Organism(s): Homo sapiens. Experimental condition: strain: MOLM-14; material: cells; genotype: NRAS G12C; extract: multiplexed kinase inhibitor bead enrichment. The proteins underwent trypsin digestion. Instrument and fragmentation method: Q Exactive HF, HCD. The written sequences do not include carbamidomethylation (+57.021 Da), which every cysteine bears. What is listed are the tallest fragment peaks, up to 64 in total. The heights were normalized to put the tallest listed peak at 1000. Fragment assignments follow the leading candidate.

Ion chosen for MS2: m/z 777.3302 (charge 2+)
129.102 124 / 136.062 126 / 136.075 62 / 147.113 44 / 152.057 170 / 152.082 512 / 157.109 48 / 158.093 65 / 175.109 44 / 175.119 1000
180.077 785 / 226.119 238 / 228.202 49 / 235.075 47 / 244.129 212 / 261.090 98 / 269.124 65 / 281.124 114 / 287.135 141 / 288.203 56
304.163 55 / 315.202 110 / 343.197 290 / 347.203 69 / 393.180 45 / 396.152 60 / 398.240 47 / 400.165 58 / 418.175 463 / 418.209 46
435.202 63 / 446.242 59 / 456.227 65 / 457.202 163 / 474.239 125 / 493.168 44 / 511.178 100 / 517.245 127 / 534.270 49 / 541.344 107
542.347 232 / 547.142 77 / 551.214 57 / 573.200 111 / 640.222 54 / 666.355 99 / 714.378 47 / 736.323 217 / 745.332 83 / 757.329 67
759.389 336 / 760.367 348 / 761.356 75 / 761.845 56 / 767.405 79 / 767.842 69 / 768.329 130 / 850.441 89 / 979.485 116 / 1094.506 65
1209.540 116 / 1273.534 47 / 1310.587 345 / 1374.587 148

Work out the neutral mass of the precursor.
(m/z − 1.00728) × 2 = 1552.646 Da.

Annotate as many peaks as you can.
y1	175.119
y3	347.203
y6	666.355
y7	767.405
y11	1273.534
y12	1374.587
b1	180.077
b2	281.124
b3	396.152
b4	511.178
b5	640.222
y1-H2O	157.109
y1-NH3	158.093
y8-CH4SO	850.441
y9-CH4SO	979.485
y10-CH4SO	1094.506
y11-CH4SO	1209.540
y12-CH4SO	1310.587
b4-H2O	493.168
a1	152.082
parent-CH4SO^2+	745.332
parent-H2O^2+	768.329
imm. Y	136.075

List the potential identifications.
{"[Acetyl]-HTDDEM[Oxidation]TGYVATR": "85%"}